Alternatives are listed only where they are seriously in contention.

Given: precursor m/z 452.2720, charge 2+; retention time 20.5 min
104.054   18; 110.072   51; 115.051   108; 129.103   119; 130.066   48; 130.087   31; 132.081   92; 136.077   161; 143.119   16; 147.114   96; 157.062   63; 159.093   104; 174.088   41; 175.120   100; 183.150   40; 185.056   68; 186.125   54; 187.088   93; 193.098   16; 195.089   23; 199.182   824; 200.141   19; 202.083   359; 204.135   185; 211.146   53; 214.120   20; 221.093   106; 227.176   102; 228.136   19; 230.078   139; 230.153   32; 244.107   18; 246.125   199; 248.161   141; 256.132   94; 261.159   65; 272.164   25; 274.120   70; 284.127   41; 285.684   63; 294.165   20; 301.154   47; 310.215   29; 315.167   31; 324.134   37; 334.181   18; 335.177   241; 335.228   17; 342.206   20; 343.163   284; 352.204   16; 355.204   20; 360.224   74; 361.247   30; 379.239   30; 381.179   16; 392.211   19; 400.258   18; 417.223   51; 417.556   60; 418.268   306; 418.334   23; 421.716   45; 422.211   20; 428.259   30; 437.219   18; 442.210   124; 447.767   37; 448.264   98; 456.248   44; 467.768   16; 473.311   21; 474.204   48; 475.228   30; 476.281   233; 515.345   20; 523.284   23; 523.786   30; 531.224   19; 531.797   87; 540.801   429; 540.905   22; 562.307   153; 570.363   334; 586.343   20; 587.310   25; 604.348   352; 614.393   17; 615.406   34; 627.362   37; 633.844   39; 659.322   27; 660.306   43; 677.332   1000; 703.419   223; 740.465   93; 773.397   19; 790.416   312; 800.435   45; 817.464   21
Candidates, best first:
  YGIPIVNK, probable
PTMs: none | Calculated mass: 902.5226 Da | Precursor error: +7.6 ppm | Bond coverage: 7 of 7 | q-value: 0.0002 | Species: Acididesulfobacillus acetoxydans | Observed mass: 902.529 Da | Stretches of unproven order: none
Peak assignments: {"147.11": "y1", "261.16": "y2", "360.22": "y3", "473.31": "y4", "570.36": "y5", "285.68": "y5^2", "740.47": "y7", "221.09": "b2", "334.18": "b3", "129.10": "y1-18", "130.09": "y1-17", "193.10": "a2", "136.08": "imm Y"}
Probable second peptide in the scan: LIDNLMGK [z=2] - y2 204.14, b2 227.18, y3 335.18, b3 342.21, y4 448.26, b4 456.25, y5 562.31, y6 677.33, y7 790.42

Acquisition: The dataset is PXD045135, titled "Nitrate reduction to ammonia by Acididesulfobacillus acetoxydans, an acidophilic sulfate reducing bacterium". In terms of species, the sample is from Acididesulfobacillus acetoxydans. Conditions of this sample: strain: DSM 29876; material: cells; medium: anoxic basal medium with glycerol and yeast extract; time: mid-exponential phase; treatment: nitrate as electron acceptor (20 mM nitrate). The sample was digested using trypsin. Which instrument and fragmentation? Orbitrap Exploris 480 and HCD.